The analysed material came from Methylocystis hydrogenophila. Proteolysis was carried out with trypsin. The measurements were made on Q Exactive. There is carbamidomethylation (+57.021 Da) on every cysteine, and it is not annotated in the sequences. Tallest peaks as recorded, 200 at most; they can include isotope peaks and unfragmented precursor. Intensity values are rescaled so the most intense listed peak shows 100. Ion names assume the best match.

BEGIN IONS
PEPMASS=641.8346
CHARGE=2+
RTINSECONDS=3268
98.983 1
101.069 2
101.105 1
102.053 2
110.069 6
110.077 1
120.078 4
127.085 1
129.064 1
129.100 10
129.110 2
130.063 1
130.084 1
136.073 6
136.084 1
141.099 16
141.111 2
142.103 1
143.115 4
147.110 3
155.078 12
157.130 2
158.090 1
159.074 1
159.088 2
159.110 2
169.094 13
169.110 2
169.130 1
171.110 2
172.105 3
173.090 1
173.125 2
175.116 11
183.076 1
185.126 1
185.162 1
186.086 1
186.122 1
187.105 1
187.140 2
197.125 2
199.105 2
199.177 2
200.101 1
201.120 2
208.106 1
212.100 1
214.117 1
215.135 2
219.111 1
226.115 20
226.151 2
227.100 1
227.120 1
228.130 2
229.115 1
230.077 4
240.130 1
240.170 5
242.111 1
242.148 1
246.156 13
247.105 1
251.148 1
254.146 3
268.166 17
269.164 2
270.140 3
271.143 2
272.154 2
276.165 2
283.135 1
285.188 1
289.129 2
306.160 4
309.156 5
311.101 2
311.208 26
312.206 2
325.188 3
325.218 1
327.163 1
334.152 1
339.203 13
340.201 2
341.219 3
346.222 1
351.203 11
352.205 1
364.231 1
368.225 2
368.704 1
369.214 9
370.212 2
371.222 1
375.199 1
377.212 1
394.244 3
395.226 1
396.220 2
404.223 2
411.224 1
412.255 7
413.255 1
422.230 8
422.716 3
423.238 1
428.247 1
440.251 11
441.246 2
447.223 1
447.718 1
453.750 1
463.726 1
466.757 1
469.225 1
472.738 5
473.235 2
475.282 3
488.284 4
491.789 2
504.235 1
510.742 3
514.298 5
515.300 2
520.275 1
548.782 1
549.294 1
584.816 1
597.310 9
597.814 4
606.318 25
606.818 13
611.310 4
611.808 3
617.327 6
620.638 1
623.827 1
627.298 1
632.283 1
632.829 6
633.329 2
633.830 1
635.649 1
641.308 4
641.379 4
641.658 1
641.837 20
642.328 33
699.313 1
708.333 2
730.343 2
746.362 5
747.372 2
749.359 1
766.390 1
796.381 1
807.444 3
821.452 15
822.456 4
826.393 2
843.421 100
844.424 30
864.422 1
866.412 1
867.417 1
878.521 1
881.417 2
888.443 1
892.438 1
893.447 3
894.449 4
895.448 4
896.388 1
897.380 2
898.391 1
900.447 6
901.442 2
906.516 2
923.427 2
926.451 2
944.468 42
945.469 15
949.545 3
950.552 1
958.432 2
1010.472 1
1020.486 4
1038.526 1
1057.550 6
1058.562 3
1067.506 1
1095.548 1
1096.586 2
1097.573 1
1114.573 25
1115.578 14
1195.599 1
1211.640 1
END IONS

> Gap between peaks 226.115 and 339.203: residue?
The spacing of 113.088 matches leucine or isoleucine (L/I), whose residue mass is 113.084.

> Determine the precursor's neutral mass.
Applying (m/z − 1.00728) × 2 yields 1281.655 Da.

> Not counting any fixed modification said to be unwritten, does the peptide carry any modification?
No reportable modification.

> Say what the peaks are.
y1: 175.116
y2: 246.156
y3: 375.199
y4: 488.284
y5: 617.327
y6: 746.362
y7: 843.421
y8: 944.468
y8++: 472.738
y9: 1057.550
y10: 1114.573
y11++: 606.318
b2: 169.094
b3: 226.115
b4: 339.203
b5: 440.251
y1-NH3: 158.090
y7-NH3: 826.393
y8-H2O: 926.451
y8-H2O++: 463.726
y9-H2O++: 520.275
y10-H2O++: 548.782
y11-H2O++: 597.310
b3-H2O: 208.106
a4: 311.208
a5: 412.255
parent-H2O++: 632.829
parent++: 641.837
internal PGL: 268.166
internal PGLT: 369.214
internal PEEL: 469.225
immonium E: 102.053
b3 M+1: 227.120
a5 M+1: 413.255
y8++ M+1: 473.235
y11-H2O++ M+1: 597.814
y11++ M+1: 606.818
parent-H2O++ M+1: 633.329
parent-H2O++ M+2: 633.830
y6 M+1: 747.372
y7 M+1: 844.424
y8 M+1: 945.469
y9 M+1: 1058.562
y10 M+1: 1115.578

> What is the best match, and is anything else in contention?
  APGLTPEELEAR - 99%

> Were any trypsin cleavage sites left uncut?
Missed sites: 0.

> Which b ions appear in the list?
b2, b3, b4 and b5.